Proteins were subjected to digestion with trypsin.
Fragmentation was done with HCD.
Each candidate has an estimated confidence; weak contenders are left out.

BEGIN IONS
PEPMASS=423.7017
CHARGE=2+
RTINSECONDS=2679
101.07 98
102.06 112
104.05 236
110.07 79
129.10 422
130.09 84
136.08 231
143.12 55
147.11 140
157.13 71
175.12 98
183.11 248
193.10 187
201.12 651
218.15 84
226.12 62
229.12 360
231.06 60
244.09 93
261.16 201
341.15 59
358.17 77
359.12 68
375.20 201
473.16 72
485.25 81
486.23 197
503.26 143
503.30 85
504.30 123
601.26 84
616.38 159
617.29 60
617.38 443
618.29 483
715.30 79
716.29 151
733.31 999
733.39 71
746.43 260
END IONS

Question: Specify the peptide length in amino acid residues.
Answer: 7 residues in total.

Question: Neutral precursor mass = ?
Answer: Neutral mass: 845.389 Da; formula: (m/z − 1.00728) × 2.

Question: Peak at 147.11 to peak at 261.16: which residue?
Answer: The observed gap, 114.05, agrees with the residue mass of asparagine (N), 114.04.

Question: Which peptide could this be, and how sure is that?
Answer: LDDQNNK
How sure: near certain, 99%

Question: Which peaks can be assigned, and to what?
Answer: 101.07 is immonium Q, 129.10 is y(1)-H2O, 130.09 is y(1)-NH3, 147.11 is y(1), 201.12 is a(2), 229.12 is b(2), 231.06 is internal DD, 244.09 is internal DQ, 261.16 is y(2), 358.17 is y(3)-NH3, 359.12 is internal DDQ, 375.20 is y(3), 473.16 is internal DDQN, 485.25 is y(4)-H2O, 486.23 is y(4)-NH3, 503.26 is y(4), 601.26 is y(5)-NH3, 618.29 is y(5), 715.30 is y(6)-H2O, 716.29 is y(6)-NH3, 733.31 is y(6)

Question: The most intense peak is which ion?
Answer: That peak, m/z 733.31, is y(6): the last 6 residues (DDQNNK), charge 1+.

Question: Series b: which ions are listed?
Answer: b2.

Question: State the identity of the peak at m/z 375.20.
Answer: m/z 375.20 is assigned as y(3), that is, the last 3 residues (NNK), charge 1+.